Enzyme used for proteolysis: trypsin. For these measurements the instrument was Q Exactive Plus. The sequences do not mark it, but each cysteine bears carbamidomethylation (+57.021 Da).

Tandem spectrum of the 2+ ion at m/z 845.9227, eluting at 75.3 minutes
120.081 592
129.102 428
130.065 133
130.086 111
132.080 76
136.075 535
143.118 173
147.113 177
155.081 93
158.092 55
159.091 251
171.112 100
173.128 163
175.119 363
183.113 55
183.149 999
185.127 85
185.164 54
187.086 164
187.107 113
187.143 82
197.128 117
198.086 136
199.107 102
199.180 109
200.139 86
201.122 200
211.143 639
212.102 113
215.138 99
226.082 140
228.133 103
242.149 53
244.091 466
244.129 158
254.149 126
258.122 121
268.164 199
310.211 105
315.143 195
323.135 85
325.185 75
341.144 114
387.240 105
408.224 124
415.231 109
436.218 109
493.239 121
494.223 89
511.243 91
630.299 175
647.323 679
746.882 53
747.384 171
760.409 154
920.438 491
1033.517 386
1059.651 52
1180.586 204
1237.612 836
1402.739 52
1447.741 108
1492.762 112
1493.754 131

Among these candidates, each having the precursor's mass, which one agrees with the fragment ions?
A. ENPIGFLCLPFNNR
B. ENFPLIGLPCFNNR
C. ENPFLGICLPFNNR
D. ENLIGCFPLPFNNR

A. Matches among the b and y ions: 11 for A, 4 for B, 8 for C and 5 for D.

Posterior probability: 0.99
Peak identities: Imm-F (120.081); int IG-28 (143.118); y1-17 (158.092); int IG (171.112); y1 (175.119); int PI-28 (183.149); int PI (211.143); int NP (212.102); b2-18 (226.082); b2 (244.091); int PIG (268.164); b3-18 (323.135); int NPI (325.185); b3 (341.144); int PIGF (415.231); b4-18 (436.218); b5-18 (493.239); b5-17 (494.223); b5 (511.243); y5-17 (630.299); y5 (647.323); y6 (760.409); y7 (920.438); y8 (1033.517); y9 (1180.586); y10 (1237.612); y12 (1447.741)